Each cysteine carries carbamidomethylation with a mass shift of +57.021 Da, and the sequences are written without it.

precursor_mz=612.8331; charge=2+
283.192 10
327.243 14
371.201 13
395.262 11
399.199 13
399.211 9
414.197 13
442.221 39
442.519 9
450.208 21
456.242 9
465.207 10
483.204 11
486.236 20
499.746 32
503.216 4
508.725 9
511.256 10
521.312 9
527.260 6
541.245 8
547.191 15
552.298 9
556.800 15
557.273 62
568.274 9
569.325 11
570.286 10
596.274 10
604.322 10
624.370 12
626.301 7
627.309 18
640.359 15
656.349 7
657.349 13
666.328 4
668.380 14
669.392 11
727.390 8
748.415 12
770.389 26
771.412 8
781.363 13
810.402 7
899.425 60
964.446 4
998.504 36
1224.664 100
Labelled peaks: 399.21 -> y3+ +SHR; 486.24 -> y4+ +S; 557.27 -> y5+ +A; 656.35 -> y6+ +V; 770.39 -> y7+ +N; 899.43 -> y8+ +E; 450.21 -> y8++; 998.50 -> y9+ +V; 499.75 -> y9++; 569.33 -> b5+; 668.38 -> b6+ +V; 552.30 -> b5-NH3+; 604.32 -> parent-NH3++; 1224.66 -> parent+; 414.20 -> internal ENVA; 456.24 -> internal IVEN
Sequence: LIVENVASSHR, 99%
Mods: none; Chemical formula: C52H89N17O17; Theoretical neutral mass: 1223.6622 Da; Intensity explained: 54%; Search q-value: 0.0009

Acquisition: Protease used: trypsin.